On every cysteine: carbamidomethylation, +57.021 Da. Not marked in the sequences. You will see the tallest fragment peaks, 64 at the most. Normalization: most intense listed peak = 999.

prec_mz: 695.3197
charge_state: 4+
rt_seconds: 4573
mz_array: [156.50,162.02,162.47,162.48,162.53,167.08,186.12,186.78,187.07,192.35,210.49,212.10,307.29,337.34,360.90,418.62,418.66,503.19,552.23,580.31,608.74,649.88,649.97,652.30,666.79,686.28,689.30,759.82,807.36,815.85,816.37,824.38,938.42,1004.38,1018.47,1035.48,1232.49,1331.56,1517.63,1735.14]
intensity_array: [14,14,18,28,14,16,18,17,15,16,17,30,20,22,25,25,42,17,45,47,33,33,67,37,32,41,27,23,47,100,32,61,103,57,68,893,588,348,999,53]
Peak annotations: y5 = 580.31 | y7 +ED = 824.38 | y8 +N = 938.42 | y9 +P = 1035.48 | b8++ = 503.19 | b11++ +VEV = 666.79 | b13 +GQ = 1517.63 | b14++ +L = 815.85 | b17+++ +LPN = 652.30 | y7-NH3 = 807.36 | b10-NH3++ = 608.74 | b12-H2O++ = 686.28 | internal PN = 212.10
Candidates, best first:
1. NDQEHHEDVEVGQLLPNEDGTFQK (confidence 90%)
PTMs: none
Formula: C117H176N34O45
Precursor mass error: -1.1 ppm
Precursor neutral mass: 2777.250 Da

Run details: Sampled organism(s): Carassius carassius. Sample details: material: brain; extract: phosphopeptides (TiO2 enrichment). The protease here was trypsin. The instrument was Q Exactive.